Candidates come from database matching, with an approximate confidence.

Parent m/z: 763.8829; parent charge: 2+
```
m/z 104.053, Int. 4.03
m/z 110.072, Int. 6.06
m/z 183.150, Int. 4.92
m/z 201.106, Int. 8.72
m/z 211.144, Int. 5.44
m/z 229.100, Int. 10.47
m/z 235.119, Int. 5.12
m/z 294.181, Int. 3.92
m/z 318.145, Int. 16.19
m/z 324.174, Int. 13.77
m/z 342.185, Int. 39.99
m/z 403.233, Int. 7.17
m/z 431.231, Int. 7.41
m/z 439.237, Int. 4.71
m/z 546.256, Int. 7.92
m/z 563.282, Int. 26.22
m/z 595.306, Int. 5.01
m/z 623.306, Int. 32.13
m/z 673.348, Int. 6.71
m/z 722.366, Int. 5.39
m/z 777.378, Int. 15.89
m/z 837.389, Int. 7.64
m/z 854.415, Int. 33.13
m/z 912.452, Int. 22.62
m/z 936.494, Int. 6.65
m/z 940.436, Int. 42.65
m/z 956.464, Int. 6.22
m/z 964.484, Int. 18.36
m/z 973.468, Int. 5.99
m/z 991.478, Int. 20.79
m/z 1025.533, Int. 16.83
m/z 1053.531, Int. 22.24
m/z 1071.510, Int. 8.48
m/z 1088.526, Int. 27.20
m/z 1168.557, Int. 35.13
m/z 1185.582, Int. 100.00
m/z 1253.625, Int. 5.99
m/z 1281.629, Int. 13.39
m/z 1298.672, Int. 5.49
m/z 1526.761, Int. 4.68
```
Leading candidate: MPLPPHPGHPGYIN
Probability correct: 99%
Theoretical neutral mass: 1525.7500 Da
Precursor error: +0.8 ppm
Cleavages seen: 7 of 13
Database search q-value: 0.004
Order not fixed by the main ion series: M1-P2, P7-H9, P10-Y12, I13-N14
Peak identities:
104.053	M immonium
110.072	H immonium
183.150	int. PL-CO
201.106	a2
211.144	int. PL
229.100	b2
235.119	int. PH
318.145	int. PGY
324.174	b3-H2O
342.185	b3
431.231	int. PGYI
439.237	b4
546.256	y5-NH3
563.282	y5
623.306	int. PPHPGH
673.348	b6
837.389	y8-NH3
854.415	y8
936.494	a9
964.484	b9
991.478	y9
1071.510	y10-NH3
1088.526	y10
1168.557	y11-NH3
1185.582	y11
1253.625	a12
1281.629	b12
1298.672	y12
1526.761	prec

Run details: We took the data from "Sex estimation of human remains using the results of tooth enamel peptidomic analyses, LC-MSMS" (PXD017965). organism=Homo sapiens. The sample: material: tooth enamel (archaeological remains). There was no protease digestion in this experiment. MS/MS acquired on Q Exactive.